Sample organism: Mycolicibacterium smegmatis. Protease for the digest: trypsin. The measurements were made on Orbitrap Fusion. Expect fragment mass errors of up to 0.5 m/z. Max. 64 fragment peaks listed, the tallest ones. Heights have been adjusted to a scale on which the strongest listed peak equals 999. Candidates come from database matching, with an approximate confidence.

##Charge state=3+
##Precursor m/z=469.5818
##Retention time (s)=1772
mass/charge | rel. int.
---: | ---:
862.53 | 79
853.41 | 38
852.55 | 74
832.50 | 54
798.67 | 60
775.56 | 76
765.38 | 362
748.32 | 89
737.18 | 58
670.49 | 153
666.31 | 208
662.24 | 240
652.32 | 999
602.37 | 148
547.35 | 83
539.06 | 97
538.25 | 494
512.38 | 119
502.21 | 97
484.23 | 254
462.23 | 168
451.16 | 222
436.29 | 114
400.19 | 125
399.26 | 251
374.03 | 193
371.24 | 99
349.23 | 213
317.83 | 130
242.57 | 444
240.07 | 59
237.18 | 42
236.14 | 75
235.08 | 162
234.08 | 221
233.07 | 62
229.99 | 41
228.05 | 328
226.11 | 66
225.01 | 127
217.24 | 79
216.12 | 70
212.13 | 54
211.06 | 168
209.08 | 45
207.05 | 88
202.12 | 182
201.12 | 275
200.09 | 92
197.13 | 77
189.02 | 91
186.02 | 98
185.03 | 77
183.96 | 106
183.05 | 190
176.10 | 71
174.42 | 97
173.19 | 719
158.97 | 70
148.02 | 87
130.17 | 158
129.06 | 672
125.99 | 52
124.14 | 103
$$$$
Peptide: LRELTGAGM[Oxidation]LDSK (confident, 99%)
Mods: oxidation on M9
Formula: C58H103N17O21S
Calculated monoisotopic mass: 1405.7235 Da
Mass error: +0.0 ppm
Explained intensity: 21%
Bond coverage: 7 of 12
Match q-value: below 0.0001
From protein: Elongation factor Ts (tsf, A0QVB9)
Taxon: Mycolicibacterium smegmatis
Peak assignments:
* 129.06 = y1-H2O
* 200.09 = b3++
* 216.12 = y2-H2O
* 234.08 = y2
* 349.23 = y3
* 371.24 = a3 or b7++
* 399.26 = b3
* 462.23 = y4
* 512.38 = b4
* 666.31 = y6
* 670.49 = b6